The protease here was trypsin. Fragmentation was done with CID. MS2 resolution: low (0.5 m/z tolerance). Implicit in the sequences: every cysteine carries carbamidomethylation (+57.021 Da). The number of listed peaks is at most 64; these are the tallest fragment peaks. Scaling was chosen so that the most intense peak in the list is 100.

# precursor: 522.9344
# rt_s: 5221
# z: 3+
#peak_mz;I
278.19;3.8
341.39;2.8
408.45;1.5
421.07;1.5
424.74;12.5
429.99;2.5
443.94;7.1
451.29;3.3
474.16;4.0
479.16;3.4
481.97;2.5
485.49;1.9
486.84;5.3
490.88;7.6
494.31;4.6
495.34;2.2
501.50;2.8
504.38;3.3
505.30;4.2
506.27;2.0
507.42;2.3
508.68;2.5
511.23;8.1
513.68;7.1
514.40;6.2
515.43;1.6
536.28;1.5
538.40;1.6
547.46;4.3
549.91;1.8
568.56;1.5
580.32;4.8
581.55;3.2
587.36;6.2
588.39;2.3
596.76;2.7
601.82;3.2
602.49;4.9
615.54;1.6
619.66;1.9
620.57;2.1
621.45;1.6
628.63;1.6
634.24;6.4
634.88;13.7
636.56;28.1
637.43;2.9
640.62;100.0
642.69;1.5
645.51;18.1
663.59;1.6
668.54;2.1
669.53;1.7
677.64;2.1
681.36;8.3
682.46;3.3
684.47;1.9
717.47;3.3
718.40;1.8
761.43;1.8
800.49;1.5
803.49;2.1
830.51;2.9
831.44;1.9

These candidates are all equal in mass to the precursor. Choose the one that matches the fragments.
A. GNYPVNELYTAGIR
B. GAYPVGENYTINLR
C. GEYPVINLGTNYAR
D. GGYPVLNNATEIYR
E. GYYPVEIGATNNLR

Answer: D (GGYPVLNNATEIYR). Ion matches (b and y): 2 for A, 1 for B, 3 for C, 11 for D and 3 for E.

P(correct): 99%
Ions assigned:
b3 278.19
y7-H2O 2+ 424.74
y3 451.29
b5 474.16
y8 2+ 490.88
y9 2+ 547.46
y4 580.32
b6 587.36
b6 isotope 588.39
y11-H2O 2+ 636.56
y11 2+ 645.51
y5 681.36
y5 isotope 682.46